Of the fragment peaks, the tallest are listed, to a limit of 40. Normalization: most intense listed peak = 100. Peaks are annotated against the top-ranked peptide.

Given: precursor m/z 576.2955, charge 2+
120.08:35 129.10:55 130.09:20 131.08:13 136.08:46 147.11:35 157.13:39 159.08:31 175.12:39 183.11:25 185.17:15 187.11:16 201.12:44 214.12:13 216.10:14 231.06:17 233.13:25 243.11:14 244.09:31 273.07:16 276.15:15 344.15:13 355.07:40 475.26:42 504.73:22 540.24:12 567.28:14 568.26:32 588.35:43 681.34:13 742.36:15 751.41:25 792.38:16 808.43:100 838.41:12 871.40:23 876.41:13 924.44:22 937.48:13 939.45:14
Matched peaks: [(175.12, "y1"), (475.26, "y4"), (588.35, "y5"), (751.41, "y6"), (808.43, "y7"), (159.08, "b2"), (216.10, "b3"), (344.15, "b4"), (131.08, "a2"), (243.11, "internal GGQ"), (136.08, "Imm-Y")]
Suggested sequence: TGGQGYLSVNR
Match confidence: 99%
Calculated monoisotopic mass: 1150.5731 Da; Precursor error: +2.9 ppm; Explained intensity: 37%; Precursor neutral mass: 1150.576 Da; Residues whose order the peaks leave open: T1-G2, S8-N10

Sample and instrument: Sample details: organism: Turritopsis sp; material: early stolon; treatment: mechanical injury. Digestion: trypsin. Instrument: LTQ Orbitrap, HCD.